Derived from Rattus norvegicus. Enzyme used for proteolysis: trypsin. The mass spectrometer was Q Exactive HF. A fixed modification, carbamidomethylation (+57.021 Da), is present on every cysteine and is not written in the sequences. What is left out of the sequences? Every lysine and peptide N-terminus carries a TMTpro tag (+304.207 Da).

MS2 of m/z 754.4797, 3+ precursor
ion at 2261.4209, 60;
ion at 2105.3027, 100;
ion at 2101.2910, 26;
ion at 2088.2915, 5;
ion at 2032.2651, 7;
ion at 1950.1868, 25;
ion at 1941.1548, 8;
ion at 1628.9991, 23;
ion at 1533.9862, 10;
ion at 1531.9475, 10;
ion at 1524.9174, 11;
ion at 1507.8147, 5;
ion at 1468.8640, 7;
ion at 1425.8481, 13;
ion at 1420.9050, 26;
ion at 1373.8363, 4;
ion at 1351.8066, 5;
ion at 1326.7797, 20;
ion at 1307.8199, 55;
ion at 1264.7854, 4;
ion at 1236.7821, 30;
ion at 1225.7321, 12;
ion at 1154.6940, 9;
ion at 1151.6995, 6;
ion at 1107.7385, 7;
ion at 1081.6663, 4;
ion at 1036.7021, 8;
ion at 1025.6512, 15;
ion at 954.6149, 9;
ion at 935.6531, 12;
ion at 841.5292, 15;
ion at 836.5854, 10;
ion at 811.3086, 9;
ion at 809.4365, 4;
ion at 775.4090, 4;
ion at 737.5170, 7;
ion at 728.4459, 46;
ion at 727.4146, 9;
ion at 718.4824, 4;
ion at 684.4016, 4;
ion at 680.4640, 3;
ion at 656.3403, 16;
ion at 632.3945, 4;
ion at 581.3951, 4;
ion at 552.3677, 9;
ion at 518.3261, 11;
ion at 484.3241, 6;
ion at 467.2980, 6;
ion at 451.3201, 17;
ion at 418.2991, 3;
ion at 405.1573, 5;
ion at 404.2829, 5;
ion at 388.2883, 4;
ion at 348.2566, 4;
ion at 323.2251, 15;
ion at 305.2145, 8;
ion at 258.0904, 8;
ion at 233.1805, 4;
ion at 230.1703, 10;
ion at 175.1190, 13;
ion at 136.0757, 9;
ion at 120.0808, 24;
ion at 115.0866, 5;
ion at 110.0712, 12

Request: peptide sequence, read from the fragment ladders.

Precursor neutral mass is 2260.417 Da (m/z 754.4797, charge state 3+).

For the y series, read from the C-terminus and start from water plus a proton (19.018):
y1 175.1190: +156.1012 = R
y 484.3241: +309.2051 = an unread stretch
y 728.4459: +244.1218 = possibly F + P, or L/I + M (order not shown)
y 841.5292: +113.0833 = L/I
y 954.6149: +113.0857 = L/I
y 1025.6512: +71.0363 = A
y 1154.6940: +129.0428 = E
y 1225.7321: +71.0381 = A
y 1326.7797: +101.0476 = T
y 1425.8481: +99.0684 = V
y 1524.9174: +99.0693 = V
Remainder from the last y ion to MH+: 736.51 = K(+304.21) with the terminal +304.21

b series, read from the N-terminus, beginning at a proton (1.007):
b1 737.5170: +736.5097 = K(+304.21) with the terminal +304.21
b2 836.5854: +99.0684 = V
b3 935.6531: +99.0677 = V
b4 1036.7021: +101.0490 = T
b5 1107.7385: +71.0364 = A
b6 1236.7821: +129.0436 = E
b7 1307.8199: +71.0378 = A
b8 1420.9050: +113.0851 = L/I
b9 1533.9862: +113.0812 = L/I

Partial sequence: KVVTAEALL{244.1218}{309.2051}R. L stands for leucine or isoleucine, which have the same mass.

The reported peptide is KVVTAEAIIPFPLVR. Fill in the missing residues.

244.1218: PF, 244.121 by calculation
309.2051: PLV, 309.205 by calculation
Calculated mass 2260.417 Da; observed 2260.417 Da.

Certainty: 99%
Peak annotations:
120.0808,immonium F
175.1190,y1+
305.2145,whole tag
467.2980,y4-NH3+
484.3241,y4+
728.4459,y6+
737.5170,b1+
836.5854,b2+
841.5292,y7+
935.6531,b3+
954.6149,y8+
1025.6512,y9+
1036.7021,b4+
1107.7385,b5+
1154.6940,y10+
1225.7321,y11+
1236.7821,b6+
1307.8199,b7+
1326.7797,y12+
1420.9050,b8+
1425.8481,y13+
1524.9174,y14+
1533.9862,b9+
2261.4209,prec+